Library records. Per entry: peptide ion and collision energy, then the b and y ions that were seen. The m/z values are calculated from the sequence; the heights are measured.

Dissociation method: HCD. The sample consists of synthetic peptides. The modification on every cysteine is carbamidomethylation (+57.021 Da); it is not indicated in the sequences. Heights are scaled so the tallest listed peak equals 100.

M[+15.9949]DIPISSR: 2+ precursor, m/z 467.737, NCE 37
175.1190   9.0 "y1"
262.1510   3.0 "y2"
263.0696   32.0 "b2"
280.1635   6.0 "y5(2+)"
349.1830   9.0 "y3"
376.1537   16.0 "b3"
462.2671   7.0 "y4"
559.3198   100.0 "y5"
672.4039   8.0 "y6"
787.4308   3.0 "y7"

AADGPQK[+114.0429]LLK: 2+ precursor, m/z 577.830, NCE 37
143.0815   91.0 "b2"
147.1128   100.0 "y1"
258.1085   29.0 "b3"
260.1969   56.0 "y2"
315.1299   7.0 "b4"
373.2809   38.0 "y3"
420.7687   80.0 "y6(2+)"
449.2794   31.0 "y7(2+)"
506.7929   7.0 "y8(2+)"
540.2413   5.0 "b6"
542.3115   3.0 "y9(2+)"
615.4188   68.0 "y4"
743.4774   31.0 "y5"
782.3792   5.0 "b7"
840.5302   70.0 "y6"
895.4632   6.0 "b8"
897.5516   89.0 "y7"
1012.5786   72.0 "y8"
1083.6157   6.0 "y9"

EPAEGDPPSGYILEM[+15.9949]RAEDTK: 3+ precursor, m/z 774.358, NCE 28
147.1128   2.0 "y1"
227.1026   1.0 "b2"
248.1605   12.0 "y2"
298.1397   1.0 "b3"
363.1874   1.0 "y3"
599.2308   1.0 "b6"
721.3532   1.0 "y12(2+)"
764.8692   1.0 "y13(2+)"
813.3956   10.0 "y14(2+)"
861.9220   100.0 "y15(2+)"
866.4036   1.0 "y7"
919.4355   3.0 "y16(2+)"
947.9462   9.0 "y17(2+)"
1012.4675   2.0 "y18(2+)"
1047.9861   2.0 "y19(2+)"
1108.5303   1.0 "y9"

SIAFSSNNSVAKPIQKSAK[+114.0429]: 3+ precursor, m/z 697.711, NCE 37
201.1234   100.0 "b2"
261.1557   41.0 "y1"
272.1605   37.0 "b3"
332.1928   22.0 "y2"
419.2289   18.0 "b4"
547.3198   32.0 "y4"
675.3784   16.0 "y5"
692.8990   3.0 "y12(2+)"
788.4625   4.0 "y6"
793.4365   8.0 "y14(2+)"
836.9525   9.0 "y15(2+)"
885.5153   79.0 "y7"
910.4867   5.0 "y16(2+)"
946.0052   4.0 "y17(2+)"
1013.6102   17.0 "y8"
1084.6473   27.0 "y9"
1183.7157   8.0 "y10"
1270.7478   7.0 "y11"

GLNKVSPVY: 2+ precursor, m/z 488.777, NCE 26
171.1128   13.0 "b2"
182.0812   95.0 "y1"
281.1496   5.0 "y2"
285.1557   3.0 "b3"
300.1792   1.0 "b6(2+)"
348.7056   40.0 "b7(2+)"
378.2024   17.0 "y3"
398.2398   4.0 "b8(2+)"
413.2507   5.0 "b4"
465.2344   9.0 "y4"
512.3191   14.0 "b5"
564.3028   2.0 "y5"
599.3511   41.0 "b6"
692.3978   6.0 "y6"
696.4039   9.0 "b7"
795.4723   100.0 "b8"
806.4407   43.0 "y7"

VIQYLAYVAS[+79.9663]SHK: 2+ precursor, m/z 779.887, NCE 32
147.1128   16.0 "y1"
213.1598   36.0 "b2"
284.1717   12.0 "y2"
341.2183   100.0 "b3"
371.2037   11.0 "y3"
504.2816   34.0 "b4"
538.2021   9.0 "y4"
609.2392   5.0 "y5"
617.3657   16.0 "b5"
688.4028   9.0 "b6"
708.3076   15.0 "y6"
871.3710   29.0 "y7"
942.4081   48.0 "y8"
1055.4922   24.0 "y9"
1218.5554   25.0 "y10"

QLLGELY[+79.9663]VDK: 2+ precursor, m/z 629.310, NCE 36
147.1128   41.0 "y1"
242.1499   29.0 "b2"
262.1397   55.0 "y2"
355.2340   14.0 "b3"
361.2082   31.0 "y3"
604.2378   48.0 "y4"
717.3219   50.0 "y5"
846.3645   6.0 "y6"
903.3859   100.0 "y7"
1016.4700   48.0 "y8"
1129.5541   3.0 "y9"

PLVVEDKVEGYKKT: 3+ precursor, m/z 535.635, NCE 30
120.0655   16.0 "y1"
211.1441   73.0 "b2"
248.1605   22.0 "y2"
310.2125   23.0 "b3"
363.1951   4.0 "y6(2+)"
376.2554   7.0 "y3"
409.2809   7.0 "b4"
412.7292   7.0 "y7(2+)"
440.7606   6.0 "b8(2+)"
476.7767   8.0 "y8(2+)"
505.2819   5.0 "b9(2+)"
534.2902   10.0 "y9(2+)"
538.3235   4.0 "b5"
596.3402   13.0 "y5"
598.8115   21.0 "y10(2+)"
648.3457   55.0 "y11(2+)"
653.3505   8.0 "b6"
697.8799   100.0 "y12(2+)"
725.3828   19.0 "y6"
743.4192   6.0 "b13(2+)"
754.4219   30.0 "y13(2+)"
781.4454   5.0 "b7"
824.4512   9.0 "y7"
952.5462   5.0 "y8"
1067.5731   3.0 "y9"
1196.6157   6.0 "y10"

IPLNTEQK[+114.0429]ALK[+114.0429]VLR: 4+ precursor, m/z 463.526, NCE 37
175.1190   58.0 "y1"
211.1441   52.0 "b2"
288.2030   67.0 "y2"
315.2083   5.0 "y4(2+)"
324.2282   7.0 "b3"
371.7503   7.0 "y5(2+)"
387.2714   100.0 "y3"
438.2711   14.0 "b4"
528.3378   11.0 "y7(2+)"
539.3188   14.0 "b5"
629.4093   83.0 "y4"
668.3614   7.0 "b6"
707.4122   14.0 "y10(2+)"
742.4934   65.0 "y5"
813.5305   91.0 "y6"
1055.6683   15.0 "y7"
1183.7269   6.0 "y8"